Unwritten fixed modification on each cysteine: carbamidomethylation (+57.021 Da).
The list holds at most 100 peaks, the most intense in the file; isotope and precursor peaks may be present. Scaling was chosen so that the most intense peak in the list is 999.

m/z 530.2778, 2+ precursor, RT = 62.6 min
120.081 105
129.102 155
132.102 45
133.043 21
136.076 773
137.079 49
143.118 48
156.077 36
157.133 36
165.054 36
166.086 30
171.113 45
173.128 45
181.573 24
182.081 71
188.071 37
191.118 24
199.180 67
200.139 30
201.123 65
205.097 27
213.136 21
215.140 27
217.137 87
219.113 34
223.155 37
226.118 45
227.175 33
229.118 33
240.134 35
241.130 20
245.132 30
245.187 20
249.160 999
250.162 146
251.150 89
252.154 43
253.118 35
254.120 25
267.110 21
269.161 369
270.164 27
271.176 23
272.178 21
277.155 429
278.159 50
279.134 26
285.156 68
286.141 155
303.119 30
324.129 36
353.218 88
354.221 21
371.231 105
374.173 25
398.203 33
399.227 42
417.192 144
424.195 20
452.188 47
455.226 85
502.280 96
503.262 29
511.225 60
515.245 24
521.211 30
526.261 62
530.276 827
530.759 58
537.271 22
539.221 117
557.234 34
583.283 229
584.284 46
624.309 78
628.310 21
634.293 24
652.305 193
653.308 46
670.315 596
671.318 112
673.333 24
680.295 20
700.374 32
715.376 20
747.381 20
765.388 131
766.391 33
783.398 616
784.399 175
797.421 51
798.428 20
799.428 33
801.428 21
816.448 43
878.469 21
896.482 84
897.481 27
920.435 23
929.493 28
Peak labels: 132.102 y1 | 136.076 imm(Y) | 137.079 imm(Y) 13C | 173.128 LS-28 internal | 199.180 LL-28 internal | 201.123 LS internal | 227.175 LL internal | 249.160 a2 | 250.162 a2 13C | 251.150 y2-18 | 267.110 EH internal | 269.161 y2 | 270.164 y2 13C | 277.155 b2 | 278.159 b2 13C | 324.129 GEH internal | 371.231 LLSG internal | 398.203 y3 | 455.226 y4 | 526.261 y5 | 530.276 precursor^2 | 583.283 y6 | 584.284 y6 13C | 652.305 y7-18 | 653.308 y7-18 13C | 670.315 y7 | 671.318 y7 13C | 765.388 y8-18 | 766.391 y8-18 13C | 783.398 y8 | 784.399 y8 13C | 878.469 y9-18 | 896.482 y9 | 897.481 y9 13C
Proposed sequence: YLLSGAGEHL
Confidence: near certain
Modified residues: none; Chemical formula: C48H74N12O15; Matched intensity: 70%; Observed mass: 1058.541 Da; Order not fixed by the main ion series: none

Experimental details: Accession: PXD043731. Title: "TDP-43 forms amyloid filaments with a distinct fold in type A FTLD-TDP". The sample comes from Homo sapiens. The peptides result from digestion with chymotrypsin. Instrument: Orbitrap Eclipse, HCD.